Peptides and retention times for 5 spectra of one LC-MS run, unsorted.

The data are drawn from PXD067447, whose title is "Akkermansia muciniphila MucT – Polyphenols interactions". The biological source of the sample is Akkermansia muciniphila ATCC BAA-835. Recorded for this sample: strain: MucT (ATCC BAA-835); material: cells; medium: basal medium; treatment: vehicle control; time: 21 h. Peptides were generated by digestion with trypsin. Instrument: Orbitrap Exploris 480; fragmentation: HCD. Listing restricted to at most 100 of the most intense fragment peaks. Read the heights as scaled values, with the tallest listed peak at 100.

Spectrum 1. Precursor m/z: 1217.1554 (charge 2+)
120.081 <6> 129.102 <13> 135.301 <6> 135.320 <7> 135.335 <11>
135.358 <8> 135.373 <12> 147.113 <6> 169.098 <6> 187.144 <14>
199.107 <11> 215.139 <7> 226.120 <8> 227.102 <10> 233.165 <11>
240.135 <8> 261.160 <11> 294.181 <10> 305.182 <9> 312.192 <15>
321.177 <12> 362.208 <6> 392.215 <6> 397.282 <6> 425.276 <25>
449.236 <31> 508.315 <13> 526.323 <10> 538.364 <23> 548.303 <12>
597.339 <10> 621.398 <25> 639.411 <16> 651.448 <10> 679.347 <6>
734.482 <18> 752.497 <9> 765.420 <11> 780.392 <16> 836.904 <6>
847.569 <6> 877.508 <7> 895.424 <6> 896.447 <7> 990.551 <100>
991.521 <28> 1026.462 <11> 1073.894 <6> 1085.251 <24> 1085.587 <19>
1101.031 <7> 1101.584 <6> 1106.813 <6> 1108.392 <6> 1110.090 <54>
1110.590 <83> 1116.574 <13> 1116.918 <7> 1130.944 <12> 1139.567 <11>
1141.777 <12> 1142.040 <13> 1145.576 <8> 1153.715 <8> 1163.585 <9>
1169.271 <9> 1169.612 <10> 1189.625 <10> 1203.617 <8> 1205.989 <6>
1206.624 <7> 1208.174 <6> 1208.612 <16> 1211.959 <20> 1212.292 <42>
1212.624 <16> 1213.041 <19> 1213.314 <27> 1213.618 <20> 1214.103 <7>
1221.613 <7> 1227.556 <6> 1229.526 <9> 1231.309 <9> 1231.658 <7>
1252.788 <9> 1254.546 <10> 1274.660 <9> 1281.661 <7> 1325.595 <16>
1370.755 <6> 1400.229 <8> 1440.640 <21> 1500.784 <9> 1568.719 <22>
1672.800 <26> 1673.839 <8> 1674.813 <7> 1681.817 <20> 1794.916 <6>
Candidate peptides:
1) TIPTLLIIKDGEIMDTMVGASSK	0.98
Explained peaks:
  129.102 y1-H2O
  147.113 y1
  187.144 a2
  215.139 b2
  294.181 b3-H2O
  312.192 b3
  321.177 y3
  392.215 y4
  425.276 IPTL internal
  449.236 y5
  508.315 b5-H2O
  526.323 b5
  538.364 PTLLI internal
  548.303 y6
  621.398 b6-H2O
  639.411 b6
  651.448 PTLLII internal
  679.347 y7
  734.482 b7-H2O
  752.497 b7
  780.392 y8
  847.569 b8-H2O
  895.424 y9
  1026.462 y10
  1101.584 y21-NH3²⁺
  1110.090 y21²⁺
  1110.590 y21²⁺ 13C
  1325.595 y13
  1440.640 y14
  1568.719 y15
  1681.817 y16
  1794.916 y17
tR = 46.0 min

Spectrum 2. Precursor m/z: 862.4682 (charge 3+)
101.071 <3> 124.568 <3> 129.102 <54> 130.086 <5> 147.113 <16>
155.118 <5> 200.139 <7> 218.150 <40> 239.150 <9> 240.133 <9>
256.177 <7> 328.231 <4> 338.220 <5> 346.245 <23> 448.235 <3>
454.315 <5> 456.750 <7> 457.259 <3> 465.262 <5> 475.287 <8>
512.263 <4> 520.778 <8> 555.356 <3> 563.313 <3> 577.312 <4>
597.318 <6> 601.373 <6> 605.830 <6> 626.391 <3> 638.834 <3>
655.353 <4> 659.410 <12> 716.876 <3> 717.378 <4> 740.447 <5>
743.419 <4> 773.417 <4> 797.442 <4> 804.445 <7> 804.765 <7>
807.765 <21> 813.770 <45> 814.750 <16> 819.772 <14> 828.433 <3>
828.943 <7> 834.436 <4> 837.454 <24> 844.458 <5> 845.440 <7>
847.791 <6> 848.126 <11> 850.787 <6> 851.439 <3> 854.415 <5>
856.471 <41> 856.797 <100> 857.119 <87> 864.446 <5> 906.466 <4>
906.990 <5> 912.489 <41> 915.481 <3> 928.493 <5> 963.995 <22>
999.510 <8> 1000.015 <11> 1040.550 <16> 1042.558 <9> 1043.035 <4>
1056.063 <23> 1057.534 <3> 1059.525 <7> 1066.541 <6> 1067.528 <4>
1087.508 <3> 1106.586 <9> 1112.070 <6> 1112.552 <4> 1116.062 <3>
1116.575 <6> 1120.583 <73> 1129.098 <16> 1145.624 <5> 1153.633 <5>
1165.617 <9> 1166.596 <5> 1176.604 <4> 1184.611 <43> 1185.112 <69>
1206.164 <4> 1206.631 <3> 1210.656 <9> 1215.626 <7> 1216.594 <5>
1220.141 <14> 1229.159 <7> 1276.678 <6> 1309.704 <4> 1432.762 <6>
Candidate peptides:
1) VRVVTANGDQLGVMNTRDALEKAK	0.99
Explained peaks:
  101.071 Imm-Q
  129.102 y1-H2O
  130.086 y1-NH3
  147.113 y1
  200.139 y2-H2O
  218.150 y2
  239.150 b2-NH3
  256.177 b2
  338.220 b3-NH3
  346.245 y3
  448.235 b9-NH3²⁺
  454.315 b4
  456.750 b9²⁺
  457.259 y8-NH3²⁺
  475.287 y4
  512.263 b10-NH3²⁺
  520.778 b10²⁺
  555.356 b5
  577.312 b11²⁺
  597.318 b12-NH3²⁺
  605.830 b12²⁺
  626.391 b6
  638.834 y11²⁺
  655.353 b13²⁺
  659.410 y6
  716.876 y13²⁺
  717.378 y13²⁺ 13C
  740.447 b7
  773.417 y14²⁺
  828.433 b16²⁺
  828.943 y15-NH3²⁺
  837.454 y15²⁺
  856.471 prec-H2O³⁺
  856.797 prec-NH3³⁺
  906.466 b17²⁺
  912.489 b9
  963.995 b18²⁺
  999.510 b19²⁺
  1000.015 b19²⁺ 13C
  1040.550 b10
  1056.063 b20²⁺
  1057.534 y20-H2O²⁺
  1066.541 y20²⁺
  1112.070 b21-NH3²⁺
  1116.062 y21²⁺
  1120.583 b21²⁺
  1145.624 y10
  1153.633 b11
  1165.617 y22²⁺
  1184.611 b22²⁺
  1185.112 b22²⁺ 13C
  1210.656 b12
  1220.141 b23²⁺
  1276.678 y11
  1309.704 b13
  1432.762 y13
tR = 22.9 min

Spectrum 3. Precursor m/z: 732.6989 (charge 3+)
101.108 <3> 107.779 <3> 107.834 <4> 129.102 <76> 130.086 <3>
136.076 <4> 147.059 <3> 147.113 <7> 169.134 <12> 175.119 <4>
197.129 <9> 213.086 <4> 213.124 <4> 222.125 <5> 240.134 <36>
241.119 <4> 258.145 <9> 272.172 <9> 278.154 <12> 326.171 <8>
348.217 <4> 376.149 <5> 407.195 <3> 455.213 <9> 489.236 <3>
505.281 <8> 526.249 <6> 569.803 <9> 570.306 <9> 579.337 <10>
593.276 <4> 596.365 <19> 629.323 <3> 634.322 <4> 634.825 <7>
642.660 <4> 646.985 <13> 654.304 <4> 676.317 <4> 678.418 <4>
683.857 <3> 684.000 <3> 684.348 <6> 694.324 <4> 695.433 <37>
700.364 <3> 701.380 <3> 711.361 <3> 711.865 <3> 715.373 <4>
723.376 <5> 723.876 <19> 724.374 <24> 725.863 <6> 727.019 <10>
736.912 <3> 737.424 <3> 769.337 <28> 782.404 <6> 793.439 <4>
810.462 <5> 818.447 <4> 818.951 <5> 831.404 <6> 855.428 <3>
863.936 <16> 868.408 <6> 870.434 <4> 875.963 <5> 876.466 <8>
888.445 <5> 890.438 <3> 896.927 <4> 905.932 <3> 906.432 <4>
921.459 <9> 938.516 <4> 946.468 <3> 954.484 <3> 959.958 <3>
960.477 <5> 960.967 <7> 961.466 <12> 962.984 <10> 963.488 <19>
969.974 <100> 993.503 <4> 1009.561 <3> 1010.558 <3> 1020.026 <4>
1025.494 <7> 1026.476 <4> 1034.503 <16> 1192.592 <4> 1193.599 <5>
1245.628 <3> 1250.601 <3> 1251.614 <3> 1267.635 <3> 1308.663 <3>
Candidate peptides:
1) KEPDYLVSRDNGKTWEMK	0.99
Explained peaks:
  101.108 a1
  129.102 y1-H2O
  130.086 y1-NH3
  136.076 Imm-Y
  147.113 y1
  240.134 b2-H2O
  241.119 b2-NH3
  258.145 b2
  278.154 y2
  376.149 PDY internal
  407.195 y3
  489.236 PDYL internal
  593.276 y4
  646.985 y16³⁺
  676.317 y11²⁺
  694.324 y5
  725.863 y12²⁺
  727.019 prec-NH3³⁺
  782.404 y13²⁺
  855.428 y14-NH3²⁺
  863.936 y14²⁺
  921.459 y15²⁺
  959.958 b16²⁺
  960.967 y16-H2O²⁺
  961.466 y16-NH3²⁺
  969.974 y16²⁺
  1025.494 b17²⁺
  1034.503 y17²⁺
tR = 21.2 min

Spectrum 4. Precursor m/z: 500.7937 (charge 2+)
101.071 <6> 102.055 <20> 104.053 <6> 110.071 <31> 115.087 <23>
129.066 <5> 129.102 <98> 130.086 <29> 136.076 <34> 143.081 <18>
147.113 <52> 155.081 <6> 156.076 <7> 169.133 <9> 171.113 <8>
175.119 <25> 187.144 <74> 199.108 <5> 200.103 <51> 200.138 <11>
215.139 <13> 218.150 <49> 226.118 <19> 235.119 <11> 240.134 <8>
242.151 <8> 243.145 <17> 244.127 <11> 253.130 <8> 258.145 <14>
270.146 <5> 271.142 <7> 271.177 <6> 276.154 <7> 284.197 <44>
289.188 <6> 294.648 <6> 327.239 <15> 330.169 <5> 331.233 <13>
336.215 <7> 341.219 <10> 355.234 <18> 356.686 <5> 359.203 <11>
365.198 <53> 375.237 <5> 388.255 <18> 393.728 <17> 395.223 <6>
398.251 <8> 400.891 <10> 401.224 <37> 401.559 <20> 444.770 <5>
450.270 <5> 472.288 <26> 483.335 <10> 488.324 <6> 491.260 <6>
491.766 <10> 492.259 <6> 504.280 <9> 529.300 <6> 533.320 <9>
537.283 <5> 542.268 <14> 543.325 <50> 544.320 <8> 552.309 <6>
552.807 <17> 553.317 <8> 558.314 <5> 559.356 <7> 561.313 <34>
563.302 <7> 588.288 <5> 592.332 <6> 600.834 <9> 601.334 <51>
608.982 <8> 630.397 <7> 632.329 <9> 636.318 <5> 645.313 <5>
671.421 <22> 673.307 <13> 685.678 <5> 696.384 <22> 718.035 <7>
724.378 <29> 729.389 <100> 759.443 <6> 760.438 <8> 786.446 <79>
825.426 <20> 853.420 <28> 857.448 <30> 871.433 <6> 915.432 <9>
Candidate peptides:
1) TIDKALSPR	0.99
Explained peaks:
  175.119 y1
  187.144 a2
  215.139 b2
  330.169 b3
  336.215 y6²⁺
  359.203 y3
  393.728 y7²⁺
  450.270 y8²⁺
  472.288 y4
  529.300 b5
  543.325 y5
  671.421 y6
  786.446 y7
Probable co-eluting peptide: AAGAPQESLR, charge 2, m/z 500.27; its peaks: b2 143.081, b3 200.103, b4 271.142, y3 375.237, y4 504.280, y6 729.389, y8 857.448
tR = 10.9 min

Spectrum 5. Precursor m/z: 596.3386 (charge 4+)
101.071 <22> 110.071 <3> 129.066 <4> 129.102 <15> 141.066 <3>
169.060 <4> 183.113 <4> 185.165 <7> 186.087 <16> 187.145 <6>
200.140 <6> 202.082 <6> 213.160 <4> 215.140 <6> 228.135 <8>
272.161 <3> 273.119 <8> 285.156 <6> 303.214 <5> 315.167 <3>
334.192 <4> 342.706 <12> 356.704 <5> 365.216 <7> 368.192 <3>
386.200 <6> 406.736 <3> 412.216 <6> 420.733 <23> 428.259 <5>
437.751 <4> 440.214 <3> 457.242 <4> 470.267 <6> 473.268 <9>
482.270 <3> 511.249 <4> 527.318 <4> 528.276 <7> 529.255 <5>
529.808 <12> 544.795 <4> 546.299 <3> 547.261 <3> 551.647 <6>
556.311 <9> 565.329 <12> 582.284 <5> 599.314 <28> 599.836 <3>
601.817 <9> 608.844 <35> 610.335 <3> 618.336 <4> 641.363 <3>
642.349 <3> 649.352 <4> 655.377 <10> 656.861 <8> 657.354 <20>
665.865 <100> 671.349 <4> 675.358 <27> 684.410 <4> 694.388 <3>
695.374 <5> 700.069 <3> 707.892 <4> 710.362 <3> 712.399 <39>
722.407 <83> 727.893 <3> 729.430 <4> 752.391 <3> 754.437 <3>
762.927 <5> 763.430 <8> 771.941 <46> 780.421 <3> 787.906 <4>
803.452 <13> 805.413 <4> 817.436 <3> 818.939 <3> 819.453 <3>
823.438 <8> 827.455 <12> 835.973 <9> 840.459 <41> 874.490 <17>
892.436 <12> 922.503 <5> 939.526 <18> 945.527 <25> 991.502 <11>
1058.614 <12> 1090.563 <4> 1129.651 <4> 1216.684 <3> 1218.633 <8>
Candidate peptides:
1) ANVKDALQVLNSALAAKGWERK	0.99
Explained peaks:
  101.071 Imm-Q
  129.102 y1-H2O
  169.060 b2-NH3
  185.165 VL-CO internal
  186.087 b2
  200.140 AK internal
  202.082 NS internal
  213.160 VL internal
  228.135 QV internal
  272.161 SAL internal
  273.119 NSA internal
  285.156 b3
  303.214 y2
  315.167 KDA internal
  356.704 b7²⁺
  412.216 b8-NH3²⁺
  420.733 b8²⁺
  437.751 y7²⁺
  457.242 NVKD internal
  470.267 b9²⁺
  473.268 y8²⁺
  511.249 b5-NH3
  528.276 b5
  529.808 y9²⁺
  565.329 y10²⁺
  582.284 b6-NH3
  599.314 b6
  599.836 y11-H2O²⁺
  608.844 y11²⁺
  618.336 y4
  656.861 y12-H2O²⁺
  665.865 y12²⁺
  675.358 y5
  694.388 b7-H2O
  695.374 b7-NH3
  700.069 y19³⁺
  712.399 b7
  722.407 y13²⁺
  763.430 y14-NH3²⁺
  771.941 y14²⁺
  803.452 y6
  823.438 b8-NH3
  827.455 y15-NH3²⁺
  835.973 y15²⁺
  840.459 b8
  874.490 y7
  922.503 b9-NH3
  939.526 b9
  945.527 y8
  1058.614 y9
  1129.651 y10
  1216.684 y11
Probable co-eluting peptide: LTADGIGAVVSYIHMGGK, charge 3, m/z 596.98; its peaks: b2 215.140, y5 529.255, y8 892.436, y9 991.502, y12 1218.633
tR = 39.0 min